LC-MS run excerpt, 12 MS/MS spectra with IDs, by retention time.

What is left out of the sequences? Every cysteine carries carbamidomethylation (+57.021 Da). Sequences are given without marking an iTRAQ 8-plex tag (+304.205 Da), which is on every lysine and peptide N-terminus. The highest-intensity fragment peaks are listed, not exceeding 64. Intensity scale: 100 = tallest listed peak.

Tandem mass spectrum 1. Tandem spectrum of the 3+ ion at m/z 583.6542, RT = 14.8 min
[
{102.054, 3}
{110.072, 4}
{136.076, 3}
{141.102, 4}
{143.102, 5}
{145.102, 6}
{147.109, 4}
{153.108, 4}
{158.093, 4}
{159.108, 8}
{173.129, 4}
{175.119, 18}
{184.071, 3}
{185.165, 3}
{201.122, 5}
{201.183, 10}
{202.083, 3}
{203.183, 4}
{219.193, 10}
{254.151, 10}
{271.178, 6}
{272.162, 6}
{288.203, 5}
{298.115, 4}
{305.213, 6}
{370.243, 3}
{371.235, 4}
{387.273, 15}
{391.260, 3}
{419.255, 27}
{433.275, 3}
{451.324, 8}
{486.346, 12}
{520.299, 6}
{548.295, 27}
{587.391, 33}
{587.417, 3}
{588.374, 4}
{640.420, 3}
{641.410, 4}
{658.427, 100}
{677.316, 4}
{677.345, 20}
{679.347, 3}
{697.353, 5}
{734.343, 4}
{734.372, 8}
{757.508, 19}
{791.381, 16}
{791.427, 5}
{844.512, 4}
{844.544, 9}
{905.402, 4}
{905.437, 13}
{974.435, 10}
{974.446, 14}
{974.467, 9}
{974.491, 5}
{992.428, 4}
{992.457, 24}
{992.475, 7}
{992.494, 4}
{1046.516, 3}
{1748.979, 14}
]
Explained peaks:
ion	m/z
y1	175.119
y2	288.203
y3	387.273
y4	486.346
y5	587.391
y6	658.427
y8	844.512
b1	419.255
b2	548.295
b3	677.345
b4	734.372
b5	791.381
b6	905.437
b7	992.457
y1-NH3	158.093
y2-NH3	271.178
y3-NH3	370.243
y6-H2O	640.420
y6-NH3	641.410
b7-H2O	974.446
a1	391.260
a2	520.299
TV-CO internal	173.129
NS-H2O internal	184.071
TV internal	201.122
NS internal	202.083
VAT-H2O internal	254.151
VAT internal	272.162
imm. E	102.054
intact tag	305.213
Peptide: NEEGGNSVATVVLR (99%)
Calculated mass: 1747.9371 Da
Error: +2.1 ppm
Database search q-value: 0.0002
From protein: CCT-theta (Ahy_A10g046958, A0A445B155)
Residues: 369-382
Residues the ladder does not order: none

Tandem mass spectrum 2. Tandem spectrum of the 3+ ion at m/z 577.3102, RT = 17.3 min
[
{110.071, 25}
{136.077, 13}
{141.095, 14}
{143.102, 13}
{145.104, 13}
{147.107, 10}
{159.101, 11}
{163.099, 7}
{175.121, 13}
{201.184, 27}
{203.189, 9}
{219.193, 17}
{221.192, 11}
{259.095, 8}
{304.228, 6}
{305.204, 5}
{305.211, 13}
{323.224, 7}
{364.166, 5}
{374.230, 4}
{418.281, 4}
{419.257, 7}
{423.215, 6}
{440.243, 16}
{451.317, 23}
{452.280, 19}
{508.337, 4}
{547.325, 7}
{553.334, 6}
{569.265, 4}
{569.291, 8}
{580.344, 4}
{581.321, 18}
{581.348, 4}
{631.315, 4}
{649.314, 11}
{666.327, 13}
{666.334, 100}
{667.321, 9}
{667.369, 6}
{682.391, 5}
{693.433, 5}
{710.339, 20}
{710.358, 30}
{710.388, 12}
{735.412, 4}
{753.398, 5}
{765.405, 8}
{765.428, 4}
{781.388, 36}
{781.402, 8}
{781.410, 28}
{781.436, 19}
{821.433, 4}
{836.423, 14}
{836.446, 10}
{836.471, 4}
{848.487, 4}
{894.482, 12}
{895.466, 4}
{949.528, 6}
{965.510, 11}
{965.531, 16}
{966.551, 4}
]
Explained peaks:
ion	m/z
y1	175.121
y3	440.243
y5	666.334
y6	765.405
y7	836.446
y8	949.528
b1	452.280
b2	581.321
b3	710.358
b4	781.402
b5	894.482
b6	965.531
y3-NH3	423.215
y5-NH3	649.314
y11-NH3^2	631.315
a2	553.334
PEH internal	364.166
imm. H	110.071
Peptide: FEEAIAVPEHQR (99%)
Calculated mass: 1728.9102 Da
Error: -0.8 ppm
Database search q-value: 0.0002
Residues the ladder does not order: P8-E9, H10-Q11

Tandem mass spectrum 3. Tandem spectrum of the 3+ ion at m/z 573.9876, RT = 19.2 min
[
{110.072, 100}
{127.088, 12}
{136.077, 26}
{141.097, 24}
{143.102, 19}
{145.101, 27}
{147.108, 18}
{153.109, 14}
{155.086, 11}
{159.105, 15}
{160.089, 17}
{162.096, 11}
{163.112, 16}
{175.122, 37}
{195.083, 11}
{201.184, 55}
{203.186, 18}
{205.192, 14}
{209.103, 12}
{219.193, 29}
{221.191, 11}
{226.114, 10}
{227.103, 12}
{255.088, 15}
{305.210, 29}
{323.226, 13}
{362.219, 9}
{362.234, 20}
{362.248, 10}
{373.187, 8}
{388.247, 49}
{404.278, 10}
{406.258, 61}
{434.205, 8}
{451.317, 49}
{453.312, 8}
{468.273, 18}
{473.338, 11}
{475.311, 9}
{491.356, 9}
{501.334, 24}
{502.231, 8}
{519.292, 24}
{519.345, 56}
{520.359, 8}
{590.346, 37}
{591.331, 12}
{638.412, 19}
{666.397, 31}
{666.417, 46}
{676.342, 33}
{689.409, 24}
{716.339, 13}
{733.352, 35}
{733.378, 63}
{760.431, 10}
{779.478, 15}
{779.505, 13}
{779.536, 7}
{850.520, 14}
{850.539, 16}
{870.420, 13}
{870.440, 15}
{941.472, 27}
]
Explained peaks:
ion	m/z
y1	175.122
y5	676.342
y6	733.352
y7	870.420
y8	941.472
b1	406.258
b2	519.345
b3	666.417
b4	779.505
b5	850.539
y3-NH3	434.205
y6-NH3	716.339
b2-H2O	501.334
a2	491.356
a3	638.412
PQF internal	373.187
PQFE internal	502.231
imm. H	110.072
Peptide: TIFIAHGPQFER (99%)
Calculated mass: 1718.9411 Da
Error: -0.1 ppm
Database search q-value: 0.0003
Residues the ladder does not order: P8-E11

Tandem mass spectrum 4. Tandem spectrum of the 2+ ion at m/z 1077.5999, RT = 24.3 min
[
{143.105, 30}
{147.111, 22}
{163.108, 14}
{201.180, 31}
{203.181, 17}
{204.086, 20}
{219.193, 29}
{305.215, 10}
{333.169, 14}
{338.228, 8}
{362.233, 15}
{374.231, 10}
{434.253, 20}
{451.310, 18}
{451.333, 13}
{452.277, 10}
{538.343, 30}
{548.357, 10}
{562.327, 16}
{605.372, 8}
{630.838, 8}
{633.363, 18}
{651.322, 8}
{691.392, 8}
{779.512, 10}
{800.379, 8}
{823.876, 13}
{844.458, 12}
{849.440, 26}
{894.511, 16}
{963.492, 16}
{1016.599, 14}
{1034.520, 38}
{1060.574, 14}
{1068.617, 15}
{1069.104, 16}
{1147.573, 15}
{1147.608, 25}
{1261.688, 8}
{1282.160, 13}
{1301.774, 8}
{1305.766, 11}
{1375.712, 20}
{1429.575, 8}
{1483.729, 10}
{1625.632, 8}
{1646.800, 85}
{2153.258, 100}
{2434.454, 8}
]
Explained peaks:
ion	m/z
y1	451.310
y2	538.343
y5	894.511
y9	1305.766
b1	434.253
b3	633.363
b5	849.440
b7	1034.520
b8	1147.573
b10	1375.712
p-NH3^2	1069.104
Peptide: EQATDNAILDQISK (99%)
Calculated mass: 2153.1789 Da
Error: +2.9 ppm
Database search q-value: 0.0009
Residues the ladder does not order: Q2-A3, T4-D5, N6-A7, Q11-I12

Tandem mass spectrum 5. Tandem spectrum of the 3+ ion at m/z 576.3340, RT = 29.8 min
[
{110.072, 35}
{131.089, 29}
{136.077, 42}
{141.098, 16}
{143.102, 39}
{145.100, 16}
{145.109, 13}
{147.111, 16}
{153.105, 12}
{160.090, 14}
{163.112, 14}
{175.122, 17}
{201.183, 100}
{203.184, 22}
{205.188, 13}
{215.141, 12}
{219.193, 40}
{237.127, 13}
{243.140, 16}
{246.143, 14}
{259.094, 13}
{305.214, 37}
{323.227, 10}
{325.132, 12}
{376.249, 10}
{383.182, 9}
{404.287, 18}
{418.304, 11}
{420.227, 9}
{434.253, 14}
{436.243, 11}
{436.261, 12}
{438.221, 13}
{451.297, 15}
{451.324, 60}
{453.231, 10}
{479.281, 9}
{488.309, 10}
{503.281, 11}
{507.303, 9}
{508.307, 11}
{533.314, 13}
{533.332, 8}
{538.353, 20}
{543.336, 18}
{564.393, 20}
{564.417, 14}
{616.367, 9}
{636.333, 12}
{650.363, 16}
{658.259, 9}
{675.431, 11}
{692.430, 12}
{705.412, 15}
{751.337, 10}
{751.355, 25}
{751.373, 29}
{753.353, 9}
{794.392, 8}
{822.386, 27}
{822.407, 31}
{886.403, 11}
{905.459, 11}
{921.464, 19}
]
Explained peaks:
ion	m/z
y1	451.324
y2	564.393
b1	436.261
b3	636.333
b4	751.355
b5	822.386
b6	921.464
y3-H2O	675.431
intact tag	305.214
Peptide: MAEDAVLELK (99%)
Calculated mass: 1725.9796 Da
Error: +0.3 ppm
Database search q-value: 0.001
From protein: HpcH/HpaI aldolase/citrate lyase domain-containing protein (Ahy_A04g021577, A0A445DKW1)
Residues: 263-272
Residues the ladder does not order: A2-E3, L7-E8

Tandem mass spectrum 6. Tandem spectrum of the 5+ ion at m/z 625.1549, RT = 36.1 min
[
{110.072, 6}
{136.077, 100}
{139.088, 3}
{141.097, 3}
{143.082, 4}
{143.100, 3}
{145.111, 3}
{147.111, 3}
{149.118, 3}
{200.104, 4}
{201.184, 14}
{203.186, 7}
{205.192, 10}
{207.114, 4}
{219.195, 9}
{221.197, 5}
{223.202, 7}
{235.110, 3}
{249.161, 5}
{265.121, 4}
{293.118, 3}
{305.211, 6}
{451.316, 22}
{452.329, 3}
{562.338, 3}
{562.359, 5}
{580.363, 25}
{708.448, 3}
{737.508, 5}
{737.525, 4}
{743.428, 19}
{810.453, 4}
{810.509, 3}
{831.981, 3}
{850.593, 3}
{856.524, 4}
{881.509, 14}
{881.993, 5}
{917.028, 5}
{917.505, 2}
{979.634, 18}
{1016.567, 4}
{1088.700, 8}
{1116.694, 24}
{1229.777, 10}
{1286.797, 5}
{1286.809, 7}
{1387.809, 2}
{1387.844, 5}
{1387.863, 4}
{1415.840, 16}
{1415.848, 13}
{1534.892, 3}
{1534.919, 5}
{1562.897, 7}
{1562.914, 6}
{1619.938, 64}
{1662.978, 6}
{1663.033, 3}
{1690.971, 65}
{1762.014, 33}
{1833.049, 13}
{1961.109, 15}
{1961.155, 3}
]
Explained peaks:
ion	m/z
y1	451.316
y2	580.363
y3	743.428
y4	856.524
b1	737.508
b2	850.593
b3	979.634
b4	1116.694
b5	1229.777
b6	1286.809
b7	1415.848
b8	1562.914
b9	1619.938
b10	1690.971
b11	1762.014
b11^2	881.509
b12	1833.049
b12^2	917.028
b14	1961.109
b15^2	1016.567
y2-H2O	562.359
a4	1088.700
a7	1387.844
a8	1534.919
a10	1662.978
AA internal	143.082
GAA internal	200.104
AY-CO internal	207.114
AY internal	235.110
imm. H	110.072
imm. Y	136.077
intact tag	305.211
Peptide: KLEHLGEFGAAAAGAYALYEK (99%)
Calculated mass: 3120.7376 Da
Error: +0.2 ppm
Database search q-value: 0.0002
Residues the ladder does not order: A13-G14, Y16-A17

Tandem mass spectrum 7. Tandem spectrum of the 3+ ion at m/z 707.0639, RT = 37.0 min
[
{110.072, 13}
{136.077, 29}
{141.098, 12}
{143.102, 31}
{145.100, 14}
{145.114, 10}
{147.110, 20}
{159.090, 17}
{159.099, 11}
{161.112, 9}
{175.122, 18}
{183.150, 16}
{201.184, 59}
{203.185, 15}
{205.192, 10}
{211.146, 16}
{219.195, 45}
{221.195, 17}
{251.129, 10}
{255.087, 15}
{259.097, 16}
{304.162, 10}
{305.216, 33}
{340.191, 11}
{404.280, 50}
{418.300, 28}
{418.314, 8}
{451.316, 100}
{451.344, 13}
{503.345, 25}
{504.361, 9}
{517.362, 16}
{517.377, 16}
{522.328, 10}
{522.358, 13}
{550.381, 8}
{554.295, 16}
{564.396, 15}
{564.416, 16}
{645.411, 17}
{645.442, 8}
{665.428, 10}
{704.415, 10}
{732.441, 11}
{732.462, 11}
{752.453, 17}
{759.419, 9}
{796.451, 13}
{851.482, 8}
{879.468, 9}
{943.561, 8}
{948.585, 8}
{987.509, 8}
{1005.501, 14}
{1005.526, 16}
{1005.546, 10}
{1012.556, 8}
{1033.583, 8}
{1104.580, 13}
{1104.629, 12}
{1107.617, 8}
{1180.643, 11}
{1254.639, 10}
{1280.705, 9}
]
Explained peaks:
ion	m/z
y1	451.316
y2	564.396
y4	752.453
b5	879.468
b7^2	554.295
b8	1254.639
Peptide: RTEGMVEFIGMLK (99%)
Calculated mass: 2118.1791 Da
Error: -4.3 ppm
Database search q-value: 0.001
Residues the ladder does not order: R1-M5, V6-E7, G10-M11

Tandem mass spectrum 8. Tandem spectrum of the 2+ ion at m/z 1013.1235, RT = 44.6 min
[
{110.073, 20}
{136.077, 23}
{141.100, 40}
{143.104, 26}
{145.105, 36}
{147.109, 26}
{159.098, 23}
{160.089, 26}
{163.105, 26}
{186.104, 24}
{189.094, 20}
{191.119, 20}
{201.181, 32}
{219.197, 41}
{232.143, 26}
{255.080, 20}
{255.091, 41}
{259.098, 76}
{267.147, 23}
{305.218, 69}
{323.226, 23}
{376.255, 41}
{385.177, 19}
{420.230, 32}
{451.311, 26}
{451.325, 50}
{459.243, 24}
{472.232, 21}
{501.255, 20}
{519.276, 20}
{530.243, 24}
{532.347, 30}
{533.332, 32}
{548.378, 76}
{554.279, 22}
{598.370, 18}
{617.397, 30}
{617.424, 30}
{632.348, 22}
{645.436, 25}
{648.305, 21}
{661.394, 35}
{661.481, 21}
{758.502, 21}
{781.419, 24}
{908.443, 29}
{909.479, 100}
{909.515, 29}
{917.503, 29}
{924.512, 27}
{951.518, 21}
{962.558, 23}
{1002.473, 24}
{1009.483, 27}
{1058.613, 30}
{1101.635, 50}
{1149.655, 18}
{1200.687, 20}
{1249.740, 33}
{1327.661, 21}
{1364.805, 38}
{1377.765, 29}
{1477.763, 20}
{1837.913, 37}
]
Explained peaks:
ion	m/z
y1	451.311
y2	548.378
b1	376.255
b4	617.397
b7	924.512
b10	1249.740
b11	1364.805
imm. Y	136.077
Peptide: AAGLYGSLIVDLPK (90%)
Calculated mass: 2024.2131 Da
Error: +9.5 ppm
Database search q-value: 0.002
From protein: L-ascorbate oxidase (Ahy_A04g021603, A0A445DKZ4)
Residues: 132-145
Residues the ladder does not order: A2-L4, Y5-S7, L8-V10

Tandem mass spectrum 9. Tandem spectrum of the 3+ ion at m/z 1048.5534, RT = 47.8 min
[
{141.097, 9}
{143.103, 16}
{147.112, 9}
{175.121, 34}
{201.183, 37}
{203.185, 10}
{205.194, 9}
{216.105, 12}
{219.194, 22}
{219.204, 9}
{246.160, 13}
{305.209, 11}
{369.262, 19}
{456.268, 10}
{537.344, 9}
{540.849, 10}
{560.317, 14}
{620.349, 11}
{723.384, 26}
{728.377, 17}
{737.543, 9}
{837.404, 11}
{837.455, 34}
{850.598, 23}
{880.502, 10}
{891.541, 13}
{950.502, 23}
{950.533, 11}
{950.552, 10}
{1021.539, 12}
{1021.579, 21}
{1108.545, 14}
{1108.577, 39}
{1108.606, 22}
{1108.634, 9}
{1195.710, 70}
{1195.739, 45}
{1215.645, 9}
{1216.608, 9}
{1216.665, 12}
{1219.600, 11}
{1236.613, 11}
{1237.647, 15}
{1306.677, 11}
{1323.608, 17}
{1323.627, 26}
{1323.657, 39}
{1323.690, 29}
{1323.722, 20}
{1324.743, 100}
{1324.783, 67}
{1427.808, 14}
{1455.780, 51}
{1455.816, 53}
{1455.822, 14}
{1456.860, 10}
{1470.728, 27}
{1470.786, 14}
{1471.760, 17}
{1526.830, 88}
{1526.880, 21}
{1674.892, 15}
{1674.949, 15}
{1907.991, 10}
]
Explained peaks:
ion	m/z
y1	175.121
y2	246.160
y5	560.317
y6	723.384
y8	950.502
y9	1021.539
y10	1108.577
y11	1236.613
y12	1323.657
y13	1470.728
b1^2	369.262
b2	850.598
b4^2	540.849
b5	1195.710
b6	1324.743
b7	1455.780
b8	1526.830
b9^2	837.455
b11	1907.991
y11-NH3	1219.600
intact tag	305.209
Peptide: KLTEDEMAFFSQSALNYSNLAR (99%)
Calculated mass: 3142.6219 Da
Error: +5.2 ppm
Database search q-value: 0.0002
From protein: Uncharacterized protein (Ahy_Scaffold1g106726, A0A444WRN4)
Residues: 191-212
Residues the ladder does not order: T3-E4, L15-N16, S18-L20

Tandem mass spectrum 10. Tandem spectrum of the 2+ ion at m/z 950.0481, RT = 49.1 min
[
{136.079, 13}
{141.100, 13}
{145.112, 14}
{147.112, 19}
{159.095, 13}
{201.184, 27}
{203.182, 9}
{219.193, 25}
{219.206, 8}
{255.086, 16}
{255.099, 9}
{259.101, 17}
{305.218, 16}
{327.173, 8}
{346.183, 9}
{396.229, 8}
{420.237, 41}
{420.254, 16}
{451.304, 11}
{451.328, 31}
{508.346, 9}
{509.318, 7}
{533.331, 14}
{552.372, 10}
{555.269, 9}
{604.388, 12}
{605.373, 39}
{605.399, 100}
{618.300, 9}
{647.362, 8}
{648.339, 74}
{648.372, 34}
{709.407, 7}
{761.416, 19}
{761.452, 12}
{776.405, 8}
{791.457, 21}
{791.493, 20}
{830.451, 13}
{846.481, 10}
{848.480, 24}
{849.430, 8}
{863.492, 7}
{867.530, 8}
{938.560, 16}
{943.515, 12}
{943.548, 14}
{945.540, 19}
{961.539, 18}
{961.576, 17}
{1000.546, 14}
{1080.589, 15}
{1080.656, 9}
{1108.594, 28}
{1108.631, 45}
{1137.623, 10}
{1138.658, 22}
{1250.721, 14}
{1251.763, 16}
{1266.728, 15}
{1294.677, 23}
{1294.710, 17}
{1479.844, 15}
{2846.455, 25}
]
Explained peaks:
ion	m/z
y1	451.328
y2	508.346
y3	605.399
y4	791.457
y5	938.560
y7	1138.658
y8	1251.763
y10	1479.844
b1	420.237
b2	533.331
b3	648.339
b4	761.452
b5	848.480
b6	961.539
b7	1108.631
b8	1294.710
b5-H2O	830.451
b6-H2O	943.548
imm. W	159.095
Peptide: DLDISLFWPGK (99%)
Calculated mass: 1898.0763 Da
Error: +2.8 ppm
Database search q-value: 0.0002
Residues the ladder does not order: none

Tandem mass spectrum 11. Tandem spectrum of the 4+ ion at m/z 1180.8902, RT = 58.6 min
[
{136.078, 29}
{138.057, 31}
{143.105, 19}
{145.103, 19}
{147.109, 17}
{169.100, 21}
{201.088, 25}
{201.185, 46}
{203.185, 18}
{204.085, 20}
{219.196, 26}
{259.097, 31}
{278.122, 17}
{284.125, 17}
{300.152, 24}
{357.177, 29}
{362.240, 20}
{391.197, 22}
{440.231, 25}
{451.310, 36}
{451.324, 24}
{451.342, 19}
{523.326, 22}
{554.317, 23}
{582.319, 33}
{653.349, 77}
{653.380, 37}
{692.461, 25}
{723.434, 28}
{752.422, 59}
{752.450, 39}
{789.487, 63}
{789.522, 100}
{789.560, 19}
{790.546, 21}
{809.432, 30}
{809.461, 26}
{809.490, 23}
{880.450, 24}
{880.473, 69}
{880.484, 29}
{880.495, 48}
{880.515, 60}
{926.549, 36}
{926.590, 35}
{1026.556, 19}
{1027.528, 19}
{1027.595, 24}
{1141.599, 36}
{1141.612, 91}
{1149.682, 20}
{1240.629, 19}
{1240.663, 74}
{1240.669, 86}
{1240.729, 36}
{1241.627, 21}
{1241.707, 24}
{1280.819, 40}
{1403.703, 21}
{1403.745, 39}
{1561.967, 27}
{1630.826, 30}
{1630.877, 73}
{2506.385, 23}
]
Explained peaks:
ion	m/z
y1	451.324
y4	692.461
y5	789.522
y6	926.590
y9	1280.819
y12	1561.967
y21	2506.385
b1	362.240
b3	582.319
b4	653.349
b5	752.422
b6	809.432
b7	880.484
b9	1141.599
b10	1240.663
b11	1403.745
b13	1630.877
y14-NH3^2	880.515
a3	554.317
NLE internal	357.177
YNL internal	391.197
PAILQ internal	523.326
imm. Y	136.078
Peptide: GGYAVGAFNVYNLEGVEAVISAAEEEQSPAILQIHPGALK (90%)
Calculated mass: 4719.5009 Da
Error: +6.5 ppm
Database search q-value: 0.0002
From protein: Ketose-bisphosphate aldolase class-II family protein (DS421_19g645800, A0A6B9V6H0)
Residues: 1112-1151
Residues the ladder does not order: G2-Y3, F8-N9, N12-L13, E14-V19, I20-S28, P29-I31, L32-I34, G37-L39

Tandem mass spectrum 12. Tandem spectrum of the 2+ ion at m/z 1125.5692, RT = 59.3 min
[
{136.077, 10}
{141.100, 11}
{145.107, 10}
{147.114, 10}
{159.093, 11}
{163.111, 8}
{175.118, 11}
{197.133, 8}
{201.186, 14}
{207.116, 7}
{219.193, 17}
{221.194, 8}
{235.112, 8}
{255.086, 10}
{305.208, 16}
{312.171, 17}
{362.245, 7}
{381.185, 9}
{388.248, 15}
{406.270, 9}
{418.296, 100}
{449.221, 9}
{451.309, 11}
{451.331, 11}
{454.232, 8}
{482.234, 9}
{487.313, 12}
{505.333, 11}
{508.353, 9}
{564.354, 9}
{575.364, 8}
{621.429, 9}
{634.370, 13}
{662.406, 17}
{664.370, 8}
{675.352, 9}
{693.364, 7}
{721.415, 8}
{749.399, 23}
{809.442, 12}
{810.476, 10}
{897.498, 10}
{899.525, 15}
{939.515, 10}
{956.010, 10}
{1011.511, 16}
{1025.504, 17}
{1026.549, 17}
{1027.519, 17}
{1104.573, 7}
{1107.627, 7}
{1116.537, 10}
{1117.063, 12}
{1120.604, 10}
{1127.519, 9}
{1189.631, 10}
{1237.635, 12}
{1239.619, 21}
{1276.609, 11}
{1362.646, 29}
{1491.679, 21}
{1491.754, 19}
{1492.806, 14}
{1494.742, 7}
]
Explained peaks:
ion	m/z
y1	175.118
y4	564.354
y9	1239.619
b2	505.333
b3	634.370
b4	749.399
b6	1011.511
b2-H2O	487.313
p-H2O^2	1116.537
p-NH3^2	1117.063
imm. Y	136.077
imm. W	159.093
Peptide: TVEDFDDWTSWLLYR (90%)
Calculated mass: 2249.0948 Da
Error: +12.9 ppm
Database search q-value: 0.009
Residues the ladder does not order: T1-V2, F5-D6, D7-W11, L12-Y14

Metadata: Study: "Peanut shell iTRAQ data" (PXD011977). The sample originates from Arachis hypogaea. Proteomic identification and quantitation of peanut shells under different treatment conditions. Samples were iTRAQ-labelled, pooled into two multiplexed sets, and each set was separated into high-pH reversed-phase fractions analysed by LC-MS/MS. Recorded for this sample: run type: fraction series; material: shell; extract: high-pH reversed-phase peptide fraction; itraq channels: mixed treatment conditions. Enzyme: trypsin. The measurements were made on TripleTOF 5600.